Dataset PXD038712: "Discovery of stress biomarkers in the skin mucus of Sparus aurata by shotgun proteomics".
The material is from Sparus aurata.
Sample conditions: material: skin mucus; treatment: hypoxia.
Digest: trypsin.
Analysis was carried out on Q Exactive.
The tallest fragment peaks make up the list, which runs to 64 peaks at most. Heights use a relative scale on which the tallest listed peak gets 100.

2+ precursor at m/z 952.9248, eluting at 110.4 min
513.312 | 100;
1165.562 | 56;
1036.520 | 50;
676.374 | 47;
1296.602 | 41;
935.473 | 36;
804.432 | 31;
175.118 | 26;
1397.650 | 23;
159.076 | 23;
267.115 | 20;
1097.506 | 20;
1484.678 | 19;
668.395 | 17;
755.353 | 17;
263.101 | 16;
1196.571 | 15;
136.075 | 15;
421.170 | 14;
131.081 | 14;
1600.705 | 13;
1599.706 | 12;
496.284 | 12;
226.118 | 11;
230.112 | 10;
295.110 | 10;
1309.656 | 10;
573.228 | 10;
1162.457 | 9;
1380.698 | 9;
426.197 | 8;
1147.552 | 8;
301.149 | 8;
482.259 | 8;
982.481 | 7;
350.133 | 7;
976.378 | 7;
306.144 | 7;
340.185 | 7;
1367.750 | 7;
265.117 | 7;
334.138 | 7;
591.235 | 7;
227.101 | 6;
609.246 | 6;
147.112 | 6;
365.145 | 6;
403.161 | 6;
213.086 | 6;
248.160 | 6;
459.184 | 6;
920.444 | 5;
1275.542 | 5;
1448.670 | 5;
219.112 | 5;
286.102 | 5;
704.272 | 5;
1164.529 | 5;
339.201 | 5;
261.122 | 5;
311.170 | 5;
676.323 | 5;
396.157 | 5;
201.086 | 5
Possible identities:
* SAFDSTMETMQYPQIR (90%)
Modified residues: none; Chemical formula: C81H125N21O28S2; Monoisotopic mass: 1903.8444 Da; Intensity explained: 68%; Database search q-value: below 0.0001; Source protein: ATP-citrate synthase (ACLY, A0A671XM43)
Fragment annotation: [(513.312, "y4"), (1165.562, "y9"), (1036.520, "y8"), (676.374, "y5"), (1296.602, "y10"), (935.473, "y7"), (804.432, "y6"), (175.118, "y1"), (1397.650, "y11"), (159.076, "b2"), (1484.678, "y12"), (263.101, "int FD"), (136.075, "immonium Y"), (421.170, "b4"), (131.081, "a2"), (1600.705, "y13 13C"), (1599.706, "y13"), (496.284, "y4-NH3"), (226.118, "int PQ"), (1147.552, "y9-H2O"), (350.133, "int FDS"), (306.144, "b3"), (334.138, "int AFD"), (591.235, "b6-H2O"), (609.246, "b6"), (403.161, "b4-H2O"), (219.112, "int AF"), (339.201, "int PQI"), (261.122, "int YP")]